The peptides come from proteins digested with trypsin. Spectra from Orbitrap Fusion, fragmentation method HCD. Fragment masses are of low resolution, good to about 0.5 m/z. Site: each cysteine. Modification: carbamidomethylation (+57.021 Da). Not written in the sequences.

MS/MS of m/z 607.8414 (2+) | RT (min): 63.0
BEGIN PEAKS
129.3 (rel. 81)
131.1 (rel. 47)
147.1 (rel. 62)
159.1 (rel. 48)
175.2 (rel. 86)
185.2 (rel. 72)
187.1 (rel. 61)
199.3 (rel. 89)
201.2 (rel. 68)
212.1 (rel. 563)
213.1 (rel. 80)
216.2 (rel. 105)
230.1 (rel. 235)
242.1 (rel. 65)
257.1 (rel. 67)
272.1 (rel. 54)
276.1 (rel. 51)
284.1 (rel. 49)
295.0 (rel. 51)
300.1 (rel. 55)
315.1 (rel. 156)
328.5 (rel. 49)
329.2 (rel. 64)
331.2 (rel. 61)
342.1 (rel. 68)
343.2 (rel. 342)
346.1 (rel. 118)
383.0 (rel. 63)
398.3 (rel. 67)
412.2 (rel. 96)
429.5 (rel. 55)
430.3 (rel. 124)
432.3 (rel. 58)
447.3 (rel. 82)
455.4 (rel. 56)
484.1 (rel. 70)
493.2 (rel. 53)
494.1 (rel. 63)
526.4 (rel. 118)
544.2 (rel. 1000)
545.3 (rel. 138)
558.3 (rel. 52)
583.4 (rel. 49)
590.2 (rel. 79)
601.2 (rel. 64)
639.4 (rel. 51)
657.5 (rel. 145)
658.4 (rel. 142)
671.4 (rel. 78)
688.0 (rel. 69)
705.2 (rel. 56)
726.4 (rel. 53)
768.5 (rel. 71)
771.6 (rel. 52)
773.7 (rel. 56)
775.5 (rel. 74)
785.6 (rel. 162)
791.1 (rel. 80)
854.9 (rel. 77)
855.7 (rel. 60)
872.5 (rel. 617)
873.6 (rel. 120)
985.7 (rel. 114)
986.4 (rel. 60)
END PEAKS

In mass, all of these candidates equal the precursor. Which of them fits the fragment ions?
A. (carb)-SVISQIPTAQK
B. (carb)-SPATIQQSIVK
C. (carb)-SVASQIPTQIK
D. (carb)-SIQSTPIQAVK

Option A: (carb)-SVISQIPTAQK.

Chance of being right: 0.90
Identified fragments:
mz,ion
131.1,b_1+
147.1,y_1+
212.1,b_2-H2O+
230.1,b_2+
257.1,y_2-H2O+
315.1,a_3+
343.2,b_3+
346.1,y_3+
412.2,b_4-H2O+
430.3,b_4+
447.3,y_4+
526.4,y_5-H2O+
544.2,y_5+
545.3,y_5+ iso1
558.3,b_5+
639.4,y_6-H2O+
657.5,y_6+
671.4,b_6+
785.6,y_7+
872.5,y_8+
873.6,y_8+ iso1
985.7,y_9+